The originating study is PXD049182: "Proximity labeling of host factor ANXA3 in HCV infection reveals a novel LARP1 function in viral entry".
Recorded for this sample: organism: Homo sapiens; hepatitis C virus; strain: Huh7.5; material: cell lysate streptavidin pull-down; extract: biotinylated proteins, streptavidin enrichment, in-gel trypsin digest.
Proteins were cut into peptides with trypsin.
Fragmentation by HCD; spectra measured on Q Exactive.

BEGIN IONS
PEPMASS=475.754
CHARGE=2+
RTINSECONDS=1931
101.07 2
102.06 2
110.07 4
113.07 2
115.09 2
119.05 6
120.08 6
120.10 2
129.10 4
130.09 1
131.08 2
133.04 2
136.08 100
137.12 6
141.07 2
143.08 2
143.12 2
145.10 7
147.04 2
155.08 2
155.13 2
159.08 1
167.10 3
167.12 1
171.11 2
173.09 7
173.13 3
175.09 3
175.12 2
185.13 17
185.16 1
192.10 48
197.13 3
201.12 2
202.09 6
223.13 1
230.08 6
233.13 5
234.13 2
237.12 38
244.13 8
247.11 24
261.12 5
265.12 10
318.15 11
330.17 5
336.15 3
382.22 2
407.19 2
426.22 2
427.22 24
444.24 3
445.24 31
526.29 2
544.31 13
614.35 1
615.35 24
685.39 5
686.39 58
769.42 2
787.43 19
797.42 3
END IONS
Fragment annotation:
185.13,y1 +R(+10)
445.24,y3 +PY
544.31,y4 +V
615.35,y5 +A
686.39,y6 +A
787.43,y7 +T
265.12,b2 +YT
336.15,b3 +A
407.19,b4 +A
167.12,y1-H2O
769.42,y7-H2O
247.11,b2-H2O
318.15,b3-H2O
237.12,a2
115.09,internal AA-CO
143.08,internal AA
143.12,internal AV-CO
145.10,internal TA-CO
155.08,internal TA-H2O
171.11,internal AV
173.09,internal TA
197.13,internal VP
233.13,internal PY-CO
244.13,internal TAA
261.12,internal PY
136.08,immonium Y
Proposed peptides:
* YTAAVPYR(+10) 99%
Modified residues: a heavy SILAC label on R8
Chemical formula: C38[13C]6H65N7[15N]4O12
Theoretical neutral mass: 949.4897 Da
Protein: 7-dehydrocholesterol reductase (DHCR7, Q9UBM7)
Neutral mass: 949.493 Da
Order not shown by the fragments: P6-Y7